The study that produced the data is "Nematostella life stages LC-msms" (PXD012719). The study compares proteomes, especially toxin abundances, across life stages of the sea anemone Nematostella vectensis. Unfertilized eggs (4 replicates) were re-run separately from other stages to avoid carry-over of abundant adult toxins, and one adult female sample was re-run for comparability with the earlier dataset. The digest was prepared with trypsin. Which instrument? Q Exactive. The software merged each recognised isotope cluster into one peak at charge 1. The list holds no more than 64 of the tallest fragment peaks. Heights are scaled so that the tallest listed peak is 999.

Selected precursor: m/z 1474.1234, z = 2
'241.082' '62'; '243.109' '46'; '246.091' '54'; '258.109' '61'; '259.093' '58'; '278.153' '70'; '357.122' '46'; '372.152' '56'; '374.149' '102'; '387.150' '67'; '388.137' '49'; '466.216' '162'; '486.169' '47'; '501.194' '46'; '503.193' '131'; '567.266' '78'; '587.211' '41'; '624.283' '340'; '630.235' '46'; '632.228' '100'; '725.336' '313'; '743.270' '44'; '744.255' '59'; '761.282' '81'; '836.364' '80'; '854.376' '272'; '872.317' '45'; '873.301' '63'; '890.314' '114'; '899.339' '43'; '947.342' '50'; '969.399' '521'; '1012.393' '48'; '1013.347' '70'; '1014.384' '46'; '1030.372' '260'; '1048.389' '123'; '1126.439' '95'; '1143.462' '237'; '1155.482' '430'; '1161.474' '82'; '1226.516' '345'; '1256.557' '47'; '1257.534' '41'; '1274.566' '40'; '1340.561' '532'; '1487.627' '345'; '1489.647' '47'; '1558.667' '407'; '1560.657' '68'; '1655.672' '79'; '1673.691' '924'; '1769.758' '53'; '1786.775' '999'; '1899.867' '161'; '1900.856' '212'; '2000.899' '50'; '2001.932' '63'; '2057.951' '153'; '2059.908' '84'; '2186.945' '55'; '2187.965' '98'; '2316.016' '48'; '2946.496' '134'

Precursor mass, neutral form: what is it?
From (m/z − 1.00728) × 2 we get 2946.232 Da.

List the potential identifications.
{"MNQEEEEGTIIDAFNAWDETGTGMMK": "confident, 99%"}

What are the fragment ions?
internal EE-H2O: 241.082
internal NQ: 243.109
b2: 246.091
internal QE: 258.109
internal EE: 259.093
y2: 278.153
b3-NH3: 357.122
internal NQE: 372.152
b3: 374.149
internal QEE: 387.150
internal EEE: 388.137
y4: 466.216
b4-NH3: 486.169
internal NQEE: 501.194
b4: 503.193
y5: 567.266
y6: 624.283
b5: 632.228
y7: 725.336
b6-H2O: 743.270
b6-NH3: 744.255
b6: 761.282
y8-H2O: 836.364
y8: 854.376
b7-H2O: 872.317
b7-NH3: 873.301
b7: 890.314
b8: 947.342
y9: 969.399
b9-H2O: 1030.372
b9: 1048.389
b10-H2O: 1143.462
y10: 1155.482
b10: 1161.474
y11: 1226.516
b11-H2O: 1256.557
b11-NH3: 1257.534
b11: 1274.566
y12: 1340.561
y13: 1487.627
y14: 1558.667
y15-H2O: 1655.672
y15: 1673.691
y16-NH3: 1769.758
y16: 1786.775
y17: 1899.867
y17 isotope: 1900.856
y18: 2000.899
y19: 2057.951
y21: 2316.016

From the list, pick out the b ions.
b2, b3, b4, b5, b6, b7, b8, b9, b10 and b11.

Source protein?
EF-hand domain-containing protein (NEMVEDRAFT_v1g209417, A7SAV1), residues 91 to 116.